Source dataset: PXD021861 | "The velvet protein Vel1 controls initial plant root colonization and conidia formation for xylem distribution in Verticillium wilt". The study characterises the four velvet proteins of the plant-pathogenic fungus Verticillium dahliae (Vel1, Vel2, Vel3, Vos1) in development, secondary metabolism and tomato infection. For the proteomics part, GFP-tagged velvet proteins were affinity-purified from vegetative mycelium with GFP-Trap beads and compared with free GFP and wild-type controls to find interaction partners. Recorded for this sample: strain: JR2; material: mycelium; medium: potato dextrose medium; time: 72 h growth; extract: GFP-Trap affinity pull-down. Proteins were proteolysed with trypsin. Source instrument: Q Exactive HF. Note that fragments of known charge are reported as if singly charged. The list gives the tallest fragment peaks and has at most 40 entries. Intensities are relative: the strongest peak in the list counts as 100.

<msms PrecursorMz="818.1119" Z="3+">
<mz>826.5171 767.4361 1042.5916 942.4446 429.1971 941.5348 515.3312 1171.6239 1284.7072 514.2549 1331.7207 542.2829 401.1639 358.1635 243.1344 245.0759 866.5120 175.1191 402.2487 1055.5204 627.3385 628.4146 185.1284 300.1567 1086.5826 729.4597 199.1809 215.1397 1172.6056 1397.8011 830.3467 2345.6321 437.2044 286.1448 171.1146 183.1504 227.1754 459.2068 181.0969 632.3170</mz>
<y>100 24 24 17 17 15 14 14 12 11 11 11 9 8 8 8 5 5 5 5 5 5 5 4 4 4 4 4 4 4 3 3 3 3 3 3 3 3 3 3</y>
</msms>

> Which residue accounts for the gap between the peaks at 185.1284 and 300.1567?
Gap: 115.0283 | Match: aspartate (D) | Residue mass: 115.0269

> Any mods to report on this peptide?
Negative.

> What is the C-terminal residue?
Arginine (R)

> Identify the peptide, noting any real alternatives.
AIDEIIDDGIILETDPTIIVQR (99%)

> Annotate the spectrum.
175.1191 [y1] | 402.2487 [y3] | 515.3312 [y4] | 628.4146 [y5] | 729.4597 [y6] | 826.5171 [y7] | 941.5348 [y8] | 1042.5916 [y9] | 1171.6239 [y10] | 1284.7072 [y11] | 1397.8011 [y12] | 185.1284 [b2] | 300.1567 [b3] | 429.1971 [b4] | 542.2829 [b5] | 942.4446 [b9] | 1055.5204 [b10] | 171.1146 [internal GI] | 199.1809 [internal II-CO] | 215.1397 [internal TI] | 227.1754 [internal II] | 243.1344 [internal EI] | 245.0759 [internal DE] | 358.1635 [internal IDE] | 401.1639 [internal IDDG] | 459.2068 [internal LETD]

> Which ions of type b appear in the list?
b2, b3, b4, b5, b9 and b10.

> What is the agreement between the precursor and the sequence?
+1.2 ppm, based on a calculated m/z of 818.1109.